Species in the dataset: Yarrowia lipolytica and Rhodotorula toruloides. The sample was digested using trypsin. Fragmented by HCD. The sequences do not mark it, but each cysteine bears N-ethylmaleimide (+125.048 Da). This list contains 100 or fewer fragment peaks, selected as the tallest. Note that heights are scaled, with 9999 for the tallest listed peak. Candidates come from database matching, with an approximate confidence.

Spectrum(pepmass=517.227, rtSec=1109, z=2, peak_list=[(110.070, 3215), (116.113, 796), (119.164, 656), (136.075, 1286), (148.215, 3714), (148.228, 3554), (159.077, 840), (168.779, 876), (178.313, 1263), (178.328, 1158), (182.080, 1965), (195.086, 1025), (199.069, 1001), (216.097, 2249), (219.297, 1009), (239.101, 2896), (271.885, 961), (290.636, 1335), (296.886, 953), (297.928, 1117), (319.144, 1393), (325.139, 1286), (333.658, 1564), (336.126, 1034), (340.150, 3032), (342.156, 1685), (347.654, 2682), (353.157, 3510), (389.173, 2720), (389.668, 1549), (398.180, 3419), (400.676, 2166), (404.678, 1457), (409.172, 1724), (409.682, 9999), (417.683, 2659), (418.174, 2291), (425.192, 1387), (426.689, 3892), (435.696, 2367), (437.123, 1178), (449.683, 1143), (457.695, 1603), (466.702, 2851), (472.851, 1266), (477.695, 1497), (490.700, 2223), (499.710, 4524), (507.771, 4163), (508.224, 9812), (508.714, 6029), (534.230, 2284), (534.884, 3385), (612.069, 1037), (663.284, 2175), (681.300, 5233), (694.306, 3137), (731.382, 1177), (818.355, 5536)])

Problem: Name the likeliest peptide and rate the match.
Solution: TNHFGHTGY
ID confidence: secure

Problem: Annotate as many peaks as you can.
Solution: 110.070 is Imm-H | 136.075 is Imm-Y | 159.077 is int(TG) | 182.080 is y1 | 195.086 is int(GH) | 199.069 is b2-NH3 | 216.097 is b2 | 239.101 is y2 | 336.126 is b3-NH3 | 340.150 is y3 | 342.156 is int(HFG) | 347.654 is b6++ | 353.157 is b3 | 389.173 is b7-H2O++ | 389.668 is b7-NH3++ | 398.180 is b7++ | 400.676 is y7-H2O++ | 409.682 is y7++ | 417.683 is b8-H2O++ | 418.174 is b8-NH3++ | 426.689 is b8++ | 457.695 is y8-H2O++ | 466.702 is y8++ | 508.224 is p-H2O++ | 508.714 is p-NH3++ | 534.230 is y5 | 663.284 is y6-H2O | 681.300 is y6 | 694.306 is b6 | 818.355 is y7

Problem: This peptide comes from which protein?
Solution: RHTO0S09e03620g1_1 (RHTO0S_09e03620g, A0A061BBT9, Rhodotorula toruloides), residues 186 to 194 (shared; other genes: 3).

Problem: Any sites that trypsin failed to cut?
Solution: No site was missed.

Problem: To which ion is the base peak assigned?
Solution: m/z 409.682 is identified as y7++, representing the last 7 residues (HFGHTGY), charge 2+.

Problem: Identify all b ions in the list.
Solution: b2, b3, b6, b7 and b8.